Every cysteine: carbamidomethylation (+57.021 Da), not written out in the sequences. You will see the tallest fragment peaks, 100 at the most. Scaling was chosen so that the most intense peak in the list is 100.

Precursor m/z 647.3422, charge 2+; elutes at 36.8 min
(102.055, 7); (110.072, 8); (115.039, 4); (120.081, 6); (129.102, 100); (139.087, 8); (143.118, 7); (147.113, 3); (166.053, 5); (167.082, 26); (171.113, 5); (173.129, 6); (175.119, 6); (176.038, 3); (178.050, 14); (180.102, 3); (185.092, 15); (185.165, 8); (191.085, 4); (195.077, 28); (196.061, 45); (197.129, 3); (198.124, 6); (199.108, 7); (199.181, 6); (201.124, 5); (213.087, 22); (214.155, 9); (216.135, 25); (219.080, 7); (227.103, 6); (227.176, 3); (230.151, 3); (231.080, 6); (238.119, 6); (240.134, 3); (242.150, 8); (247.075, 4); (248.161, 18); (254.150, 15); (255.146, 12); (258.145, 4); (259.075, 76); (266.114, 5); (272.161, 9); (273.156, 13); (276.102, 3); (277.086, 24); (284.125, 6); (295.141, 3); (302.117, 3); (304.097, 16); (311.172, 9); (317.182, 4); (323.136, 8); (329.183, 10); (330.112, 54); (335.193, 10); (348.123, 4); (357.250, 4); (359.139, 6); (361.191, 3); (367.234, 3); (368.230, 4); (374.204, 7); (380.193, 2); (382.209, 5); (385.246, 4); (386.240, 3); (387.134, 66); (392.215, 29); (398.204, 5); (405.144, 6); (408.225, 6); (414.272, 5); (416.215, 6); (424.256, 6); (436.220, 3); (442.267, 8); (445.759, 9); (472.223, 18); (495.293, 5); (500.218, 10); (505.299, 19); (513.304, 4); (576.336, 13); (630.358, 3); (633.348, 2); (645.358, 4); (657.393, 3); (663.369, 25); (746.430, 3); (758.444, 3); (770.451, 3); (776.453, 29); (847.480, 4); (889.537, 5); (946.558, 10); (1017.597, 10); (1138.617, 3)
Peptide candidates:
1. EM[Oxidation]AGILSALGSKT (prob. 99%)
PTMs: oxidation on M2 | Chemical formula: C54H96N14O20S | Monoisotopic mass: 1292.6646 Da | Precursor error: +4.1 ppm | Intensity explained: 50% | From protein: Glutathione reductase, mitochondrial (GSR, P00390) | Organism: Homo sapiens | Residues the ladder does not order: E1-M2, K12-T13
Ions assigned: b2-H2O (259.08), b4-H2O (387.13), b3-H2O (330.11), y4 (392.22), y8 (776.45), y7 (663.37), b2 (277.09), b2-CH4SO (213.09), y5 (505.30), y2 (248.16), int(LSA-H2O) (254.15), int(GSK) (273.16), y6 (576.34), int(GSK-H2O) (255.15), y11 (1017.60), int(SALG) (329.18), y3 (335.19), y10 (946.56), b5-H2O (500.22), int(LSA) (272.16), int(AGI) (242.15), a1 (102.06), y4-H2O (374.20), b4 (405.14), b3-CH4SO (284.13), y9 (889.54), y7-H2O (645.36), int(ILSA) (385.25), int(LGS) (258.15), b3 (348.12), y3-H2O (317.18), int(LGSK) (386.24), y8-H2O (758.44), y2-H2O (230.15), int(M[Oxidation]AG) (276.10), int(LGS-H2O) (240.13)

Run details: The sample is from Homo sapiens. The sample: clinical group: histologically normal; time: adult; material: B cells; extract: basic reversed-phase peptide fractionation; method: basic reversed-phase fractionation, LTQ Orbitrap Velos; fraction: 06. Fragmentation was done with HCD.